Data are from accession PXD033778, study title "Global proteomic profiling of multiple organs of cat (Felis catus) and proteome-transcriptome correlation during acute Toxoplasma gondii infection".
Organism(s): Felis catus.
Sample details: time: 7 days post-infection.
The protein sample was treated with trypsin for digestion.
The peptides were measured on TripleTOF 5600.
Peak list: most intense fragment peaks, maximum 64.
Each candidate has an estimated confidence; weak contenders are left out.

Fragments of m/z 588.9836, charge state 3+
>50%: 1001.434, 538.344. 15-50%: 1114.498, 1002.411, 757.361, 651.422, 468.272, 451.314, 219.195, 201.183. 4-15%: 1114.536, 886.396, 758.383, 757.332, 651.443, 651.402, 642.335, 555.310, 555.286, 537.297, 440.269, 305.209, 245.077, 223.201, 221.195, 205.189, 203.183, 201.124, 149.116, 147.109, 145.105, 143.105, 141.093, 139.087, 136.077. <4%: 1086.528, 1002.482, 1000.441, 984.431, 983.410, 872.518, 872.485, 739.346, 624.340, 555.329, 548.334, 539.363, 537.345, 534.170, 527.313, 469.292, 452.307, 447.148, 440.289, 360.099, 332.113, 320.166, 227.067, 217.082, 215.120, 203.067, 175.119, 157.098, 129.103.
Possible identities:
1. [iTRAQ8plex]-YSSDEDLLSK[iTRAQ8plex] - 0.99
Theoretical neutral mass: 1763.9403 Da | Error: -6.4 ppm | Cleavages seen: 9 of 9 | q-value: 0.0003 | Protein match: Allograft inflammatory factor 1 (AIF1, A0ABI7ZBC4) | Protein positions: 47-56 | Precursor neutral mass: 1763.929 Da | Residues whose order the peaks leave open: none
Interpreted peaks:
136.077	Imm-Y
201.124	internal-LS
305.209	intact tag
360.099	internal-DED
440.269	y5²⁺
440.289	a1
451.314	y1
468.272	b1
527.313	a2
537.297	b2-H2O
538.344	y2
555.310	b2
624.340	b3-H2O
642.335	b3
651.443	y3
739.346	b4-H2O
757.361	b4
886.396	b5
983.410	b6-H2O
1001.434	b6
1114.536	b7